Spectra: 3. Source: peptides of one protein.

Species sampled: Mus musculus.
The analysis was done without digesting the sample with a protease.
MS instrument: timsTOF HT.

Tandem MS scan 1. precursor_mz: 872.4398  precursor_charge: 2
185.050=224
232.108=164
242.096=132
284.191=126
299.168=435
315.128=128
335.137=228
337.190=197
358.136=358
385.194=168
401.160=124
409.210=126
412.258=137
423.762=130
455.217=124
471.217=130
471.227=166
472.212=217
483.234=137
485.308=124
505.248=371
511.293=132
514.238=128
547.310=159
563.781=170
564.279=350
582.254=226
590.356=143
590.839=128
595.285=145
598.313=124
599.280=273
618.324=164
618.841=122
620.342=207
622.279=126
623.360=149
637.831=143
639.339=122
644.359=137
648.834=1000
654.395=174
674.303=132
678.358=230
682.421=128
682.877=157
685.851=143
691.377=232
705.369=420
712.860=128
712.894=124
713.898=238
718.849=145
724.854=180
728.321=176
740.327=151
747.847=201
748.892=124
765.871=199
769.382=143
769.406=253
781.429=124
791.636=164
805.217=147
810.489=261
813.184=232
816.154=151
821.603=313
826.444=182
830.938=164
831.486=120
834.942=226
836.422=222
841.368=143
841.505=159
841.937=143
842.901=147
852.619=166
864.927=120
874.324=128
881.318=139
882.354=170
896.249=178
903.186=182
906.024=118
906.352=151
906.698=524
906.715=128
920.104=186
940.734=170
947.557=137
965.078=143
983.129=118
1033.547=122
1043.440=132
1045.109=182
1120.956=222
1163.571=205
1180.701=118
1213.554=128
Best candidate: DNQLQEGKNVIGLQMG - secure
Peak annotations:
335.137  y(3)
505.248  y(5)
618.324  y(6)
358.136  b(3)
471.217  b(4)
599.280  b(5)
728.321  b(6)
514.238  b(9)²⁺
563.781  b(10)²⁺
648.834  b(12)²⁺
705.369  b(13)²⁺
769.406  b(14)²⁺
748.892  y(14)-H2O²⁺
582.254  b(5)-NH3
315.128  internal QEG
412.258  internal IGLQ

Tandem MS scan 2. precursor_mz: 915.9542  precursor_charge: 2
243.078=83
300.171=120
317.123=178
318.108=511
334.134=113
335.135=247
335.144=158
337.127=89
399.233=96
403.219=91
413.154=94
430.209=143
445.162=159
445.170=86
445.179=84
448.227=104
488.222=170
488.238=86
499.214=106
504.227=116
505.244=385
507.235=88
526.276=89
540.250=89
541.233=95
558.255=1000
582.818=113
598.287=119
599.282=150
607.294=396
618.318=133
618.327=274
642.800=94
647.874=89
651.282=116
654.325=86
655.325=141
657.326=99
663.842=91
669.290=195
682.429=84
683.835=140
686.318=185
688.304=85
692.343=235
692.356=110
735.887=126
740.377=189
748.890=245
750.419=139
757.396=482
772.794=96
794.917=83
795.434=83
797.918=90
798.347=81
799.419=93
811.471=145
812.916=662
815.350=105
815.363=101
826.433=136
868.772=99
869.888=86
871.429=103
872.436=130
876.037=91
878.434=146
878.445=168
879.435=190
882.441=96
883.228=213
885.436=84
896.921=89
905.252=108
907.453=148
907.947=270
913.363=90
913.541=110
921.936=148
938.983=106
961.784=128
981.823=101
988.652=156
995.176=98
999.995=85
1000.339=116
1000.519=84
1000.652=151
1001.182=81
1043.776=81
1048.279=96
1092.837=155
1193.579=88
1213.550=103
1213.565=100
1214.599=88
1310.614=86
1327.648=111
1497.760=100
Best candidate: SDNQLQEGKNVIGLQMG - secure
Peak annotations:
335.135  y(3)
448.227  y(4)
505.244  y(5)
618.327  y(6)
872.436  y(16)²⁺
445.170  b(4)
558.255  b(5)
686.318  b(6)
815.350  b(7)
1213.565  b(11)
607.294  b(11)²⁺
663.842  b(12)²⁺
692.343  b(13)²⁺
748.890  b(14)²⁺
812.916  b(15)²⁺
878.434  b(16)²⁺
318.108  y(3)-NH3
430.209  y(4)-H2O
488.222  y(5)-NH3
1497.760  y(14)-NH3
540.250  b(5)-H2O
541.233  b(5)-NH3
669.290  b(6)-NH3
598.287  b(11)-H2O²⁺
655.325  b(12)-NH3²⁺
683.835  b(13)-NH3²⁺
740.377  b(14)-NH3²⁺
907.453  p-NH3²⁺
399.233  internal GKNV
907.947  p-NH3²⁺+i

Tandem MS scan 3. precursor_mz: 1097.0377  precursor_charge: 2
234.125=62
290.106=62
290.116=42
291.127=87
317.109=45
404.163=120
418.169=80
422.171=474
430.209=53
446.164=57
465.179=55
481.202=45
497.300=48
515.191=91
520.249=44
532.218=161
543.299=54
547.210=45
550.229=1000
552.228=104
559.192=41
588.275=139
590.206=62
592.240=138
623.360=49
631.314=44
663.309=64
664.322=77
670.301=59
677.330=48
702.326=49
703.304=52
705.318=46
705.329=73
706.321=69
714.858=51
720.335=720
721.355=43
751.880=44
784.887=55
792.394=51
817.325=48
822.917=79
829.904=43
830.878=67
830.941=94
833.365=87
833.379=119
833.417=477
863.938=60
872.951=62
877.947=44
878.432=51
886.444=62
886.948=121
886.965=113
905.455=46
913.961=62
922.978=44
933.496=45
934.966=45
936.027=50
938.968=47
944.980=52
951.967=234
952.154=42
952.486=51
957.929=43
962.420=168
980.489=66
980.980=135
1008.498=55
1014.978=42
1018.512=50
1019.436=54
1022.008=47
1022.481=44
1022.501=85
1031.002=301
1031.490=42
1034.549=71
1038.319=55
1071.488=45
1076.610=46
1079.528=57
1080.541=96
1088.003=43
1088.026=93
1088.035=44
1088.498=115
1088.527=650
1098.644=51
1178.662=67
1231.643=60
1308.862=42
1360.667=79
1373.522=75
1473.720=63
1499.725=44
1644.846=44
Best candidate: FSDNQLQEGKNVIGLQMGTN - secure
Peak annotations:
291.127  y(3)
422.171  y(4)
550.229  y(5)
663.309  y(6)
720.335  y(7)
833.417  y(8)
1231.643  y(12)
592.240  b(5)
705.318  b(6)
833.379  b(7)
962.420  b(8)
1019.436  b(9)
1360.667  b(12)
1473.720  b(13)
886.444  b(16)²⁺
951.967  b(17)²⁺
980.489  b(18)²⁺
1031.002  b(19)²⁺
404.163  y(4)-H2O
532.218  y(5)-H2O
702.326  y(7)-H2O
703.304  y(7)-NH3
913.961  y(17)-NH3²⁺
1014.978  y(19)-NH3²⁺
446.164  b(4)-H2O
877.947  b(16)-NH3²⁺
1022.008  b(19)-H2O²⁺
1022.501  b(19)-NH3²⁺
1088.026  p-H2O²⁺
1088.527  p-NH3²⁺
290.116  internal MGT
317.109  internal SDN
430.209  internal GLQM
886.948  b(16)²⁺+i

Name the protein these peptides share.
Transgelin-2 (Tagln2, Q9WVA4).

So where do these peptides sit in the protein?
FSDNQLQEGKNVIGLQMGTN (162-181), SDNQLQEGKNVIGLQMG (163-179), DNQLQEGKNVIGLQMG (164-179).

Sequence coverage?
Coverage by residue: 20 of 199 (10%).